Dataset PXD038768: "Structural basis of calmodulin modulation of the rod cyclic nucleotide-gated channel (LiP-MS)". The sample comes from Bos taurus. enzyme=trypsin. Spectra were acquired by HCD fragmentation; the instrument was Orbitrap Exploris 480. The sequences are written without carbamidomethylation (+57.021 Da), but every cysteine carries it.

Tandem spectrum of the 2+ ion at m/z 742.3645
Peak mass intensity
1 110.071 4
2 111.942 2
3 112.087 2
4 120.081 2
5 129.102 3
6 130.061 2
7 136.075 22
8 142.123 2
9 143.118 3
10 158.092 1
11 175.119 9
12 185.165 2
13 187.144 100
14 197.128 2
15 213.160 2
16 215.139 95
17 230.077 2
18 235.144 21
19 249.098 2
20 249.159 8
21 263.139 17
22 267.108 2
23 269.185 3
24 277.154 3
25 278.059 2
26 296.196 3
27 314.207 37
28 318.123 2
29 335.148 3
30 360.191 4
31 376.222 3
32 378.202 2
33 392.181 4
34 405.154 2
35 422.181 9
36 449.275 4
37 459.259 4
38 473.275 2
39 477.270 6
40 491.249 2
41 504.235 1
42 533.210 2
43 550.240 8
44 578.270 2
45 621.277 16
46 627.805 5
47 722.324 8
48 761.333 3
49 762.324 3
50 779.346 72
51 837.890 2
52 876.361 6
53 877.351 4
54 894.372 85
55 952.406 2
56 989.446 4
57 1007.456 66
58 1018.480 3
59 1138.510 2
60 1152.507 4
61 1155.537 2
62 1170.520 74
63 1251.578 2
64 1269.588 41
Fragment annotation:
mz,ion
112.087,imm(R-NH3)
136.075,imm(Y)
158.092,y1-NH3
175.119,y1
185.165,internal IV-CO
187.144,a2
197.128,b2-H2O
213.160,internal IV
215.139,b2
235.144,internal VY-CO
249.159,internal YL-CO
263.139,internal VY
277.154,internal YL
296.196,b3-H2O
314.207,b3
318.123,y2-NH3
335.148,y2
376.222,internal IVY
392.181,internal YLD
405.154,y3-NH3
422.181,y3
449.275,a4
459.259,b4-H2O
477.270,b4
491.249,internal VYLD
504.235,y9++
533.210,y4-NH3
550.240,y4
621.277,y5
722.324,y6
761.333,y7-H2O
762.324,y7-NH3
779.346,y7
876.361,y8-H2O
877.351,y8-NH3
894.372,y8
989.446,y9-H2O
1007.456,y9
1152.507,y10-H2O
1170.520,y10
1251.578,y11-H2O
1269.588,y11
Peptide: TIVYLDGTAQSCR (prob. 99%)
Elemental formula: C62H102N18O22S | Error: +0.5 ppm | Share of listed intensity explained: 94% | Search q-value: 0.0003 | Source protein: 5'-nucleotidase (NT5E, Q05927) | Position in protein: 342-354 | Order not fixed by the main ion series: T1-I2